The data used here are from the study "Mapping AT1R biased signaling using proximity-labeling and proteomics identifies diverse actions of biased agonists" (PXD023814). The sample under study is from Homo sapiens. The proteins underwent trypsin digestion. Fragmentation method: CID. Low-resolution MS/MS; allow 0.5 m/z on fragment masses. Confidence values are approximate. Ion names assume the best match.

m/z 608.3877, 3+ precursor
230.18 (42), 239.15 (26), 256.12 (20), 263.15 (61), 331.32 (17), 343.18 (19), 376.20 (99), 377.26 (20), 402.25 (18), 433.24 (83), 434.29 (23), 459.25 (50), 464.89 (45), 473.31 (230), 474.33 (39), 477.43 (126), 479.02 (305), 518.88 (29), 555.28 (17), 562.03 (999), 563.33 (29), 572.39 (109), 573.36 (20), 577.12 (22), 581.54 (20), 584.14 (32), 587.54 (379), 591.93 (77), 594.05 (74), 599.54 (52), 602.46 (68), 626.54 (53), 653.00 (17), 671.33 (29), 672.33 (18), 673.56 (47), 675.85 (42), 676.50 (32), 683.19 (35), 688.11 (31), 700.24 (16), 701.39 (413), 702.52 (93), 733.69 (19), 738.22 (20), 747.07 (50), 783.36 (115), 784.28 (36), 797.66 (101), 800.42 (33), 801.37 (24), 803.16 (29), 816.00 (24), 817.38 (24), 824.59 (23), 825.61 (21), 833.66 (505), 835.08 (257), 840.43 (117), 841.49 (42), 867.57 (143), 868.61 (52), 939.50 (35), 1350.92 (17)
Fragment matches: y8++ = 562.03, b4 = 701.39, b6++ = 479.02, y2 = 473.31, y6 = 867.57, b5-NH3 = 783.36, y3 or b3 = 572.39, y1 = 376.20, b4 iso1 = 702.52, y6 iso1 = 868.61, y11++ = 747.07, b2 = 459.25, b10++ = 675.85, y2 iso1 = 474.33, b5-NH3 iso1 = 784.28, b6-NH3 = 939.50, b5 = 800.42, y4 = 671.33, y1 iso1 = 377.26
Putative IDs:
#1 (tmt)-TQLEVRPVVVPK(tmt) 99%
Mods: a TMT 6/10/11-plex tag on the N-terminus and a TMT 6/10/11-plex tag on K12; Intensity explained: 51%; Bond coverage: 8 of 11; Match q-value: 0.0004; Species: Homo sapiens; Residues whose order the peaks leave open: L3-E4, P7-V8